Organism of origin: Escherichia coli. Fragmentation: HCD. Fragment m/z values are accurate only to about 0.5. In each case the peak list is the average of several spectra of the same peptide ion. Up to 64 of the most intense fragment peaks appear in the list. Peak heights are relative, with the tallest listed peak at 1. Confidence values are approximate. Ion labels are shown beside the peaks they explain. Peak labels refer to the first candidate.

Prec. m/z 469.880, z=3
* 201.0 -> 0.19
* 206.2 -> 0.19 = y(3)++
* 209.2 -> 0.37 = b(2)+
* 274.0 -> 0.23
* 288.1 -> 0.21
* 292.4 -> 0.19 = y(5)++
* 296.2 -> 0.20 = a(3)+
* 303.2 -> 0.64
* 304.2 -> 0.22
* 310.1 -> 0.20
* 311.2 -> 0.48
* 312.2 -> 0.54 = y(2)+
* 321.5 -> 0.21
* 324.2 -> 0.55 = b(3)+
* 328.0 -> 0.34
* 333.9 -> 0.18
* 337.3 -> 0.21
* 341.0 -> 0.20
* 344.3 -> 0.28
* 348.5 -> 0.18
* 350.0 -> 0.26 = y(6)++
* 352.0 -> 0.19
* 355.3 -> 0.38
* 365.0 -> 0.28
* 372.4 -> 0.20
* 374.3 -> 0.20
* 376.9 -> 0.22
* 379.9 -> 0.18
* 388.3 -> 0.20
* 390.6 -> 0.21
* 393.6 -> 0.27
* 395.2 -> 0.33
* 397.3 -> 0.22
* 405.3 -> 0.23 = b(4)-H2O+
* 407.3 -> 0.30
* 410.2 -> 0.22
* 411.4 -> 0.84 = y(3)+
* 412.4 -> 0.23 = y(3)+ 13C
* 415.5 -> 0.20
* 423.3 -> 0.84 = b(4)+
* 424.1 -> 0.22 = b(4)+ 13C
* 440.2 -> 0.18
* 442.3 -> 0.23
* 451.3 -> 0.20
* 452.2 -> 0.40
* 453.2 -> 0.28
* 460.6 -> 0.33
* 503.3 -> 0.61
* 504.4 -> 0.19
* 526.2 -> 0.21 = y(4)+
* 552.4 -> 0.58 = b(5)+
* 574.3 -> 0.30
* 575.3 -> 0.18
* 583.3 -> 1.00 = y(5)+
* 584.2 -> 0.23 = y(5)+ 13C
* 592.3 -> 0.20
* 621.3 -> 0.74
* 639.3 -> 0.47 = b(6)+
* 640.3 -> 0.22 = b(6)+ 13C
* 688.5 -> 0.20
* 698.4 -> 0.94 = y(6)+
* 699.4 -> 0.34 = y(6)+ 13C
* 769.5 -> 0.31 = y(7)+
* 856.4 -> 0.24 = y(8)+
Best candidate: HADVESADGDVHR, 0.99
Elemental formula: C56H86N20O23
Theoretical neutral mass: 1406.6175 Da
Intensity explained: 45%
Cleavages seen: 10 of 12
Protein: Small ribosomal subunit biogenesis GTPase RsgA (rsgA, P39286)
Stretches of unproven order: H1-A2, H12-R13